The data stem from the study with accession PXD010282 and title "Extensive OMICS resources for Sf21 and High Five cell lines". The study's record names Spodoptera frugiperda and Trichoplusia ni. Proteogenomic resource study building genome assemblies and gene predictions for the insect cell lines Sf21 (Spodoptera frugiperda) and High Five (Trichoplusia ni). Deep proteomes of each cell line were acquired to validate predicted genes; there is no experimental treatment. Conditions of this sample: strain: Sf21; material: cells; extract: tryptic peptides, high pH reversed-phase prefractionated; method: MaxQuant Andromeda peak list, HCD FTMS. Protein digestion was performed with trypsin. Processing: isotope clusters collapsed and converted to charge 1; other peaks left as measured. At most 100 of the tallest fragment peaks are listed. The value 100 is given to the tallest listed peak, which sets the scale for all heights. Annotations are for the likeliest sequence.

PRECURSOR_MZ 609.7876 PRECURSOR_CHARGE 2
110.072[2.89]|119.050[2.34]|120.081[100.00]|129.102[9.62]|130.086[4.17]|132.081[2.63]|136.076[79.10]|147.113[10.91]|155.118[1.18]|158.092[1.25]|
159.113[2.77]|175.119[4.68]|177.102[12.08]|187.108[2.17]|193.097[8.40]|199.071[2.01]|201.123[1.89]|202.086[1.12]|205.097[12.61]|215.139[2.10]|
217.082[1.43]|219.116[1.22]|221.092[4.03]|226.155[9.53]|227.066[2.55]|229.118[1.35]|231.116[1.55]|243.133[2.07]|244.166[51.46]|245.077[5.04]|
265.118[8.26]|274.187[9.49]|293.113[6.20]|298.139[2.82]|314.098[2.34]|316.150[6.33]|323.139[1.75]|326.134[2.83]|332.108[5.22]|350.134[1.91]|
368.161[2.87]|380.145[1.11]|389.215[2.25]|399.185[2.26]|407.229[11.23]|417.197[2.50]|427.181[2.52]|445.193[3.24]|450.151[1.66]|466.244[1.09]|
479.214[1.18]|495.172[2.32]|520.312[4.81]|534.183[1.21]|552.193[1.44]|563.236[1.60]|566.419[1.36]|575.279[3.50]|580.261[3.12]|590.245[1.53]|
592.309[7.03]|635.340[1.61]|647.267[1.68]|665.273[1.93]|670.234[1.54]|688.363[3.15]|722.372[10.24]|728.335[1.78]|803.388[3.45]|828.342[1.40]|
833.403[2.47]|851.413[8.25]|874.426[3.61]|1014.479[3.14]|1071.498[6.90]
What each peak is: {"immonium F": 120.08, "immonium Y": 136.08, "y2": 244.17, "b2": 205.10, "a2": 177.10, "y3": 407.23, "y1": 147.11, "y6": 722.37, "y1-H2O": 129.10, "y2-H2O": 226.16, "int. GY-CO": 193.10, "int. YE-CO": 265.12, "y7": 851.41, "y9": 1071.50, "int. SDL": 316.15, "int. YE": 293.11, "int. ESD": 332.11, "y4": 520.31, "y1-NH3": 130.09, "int. GY": 221.09, "int. ESDL": 445.19, "y8": 1014.48, "b3": 368.16, "int. SDL-H2O": 298.14, "y7-H2O": 833.40, "int. ESD-H2O": 314.10, "int. YESD": 495.17, "int. ES-H2O": 199.07, "int. GYE": 350.13, "int. DL-CO": 201.12, "y5": 635.34, "int. ES": 217.08, "int. DL": 229.12, "int. SDLY": 479.21, "int. YES": 380.15}
First choice: FGYESDLYPK
Confidence in the match: 0.99
Backbone bonds with an ion: 9 of 9 | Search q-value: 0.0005 | Residues the ladder does not order: none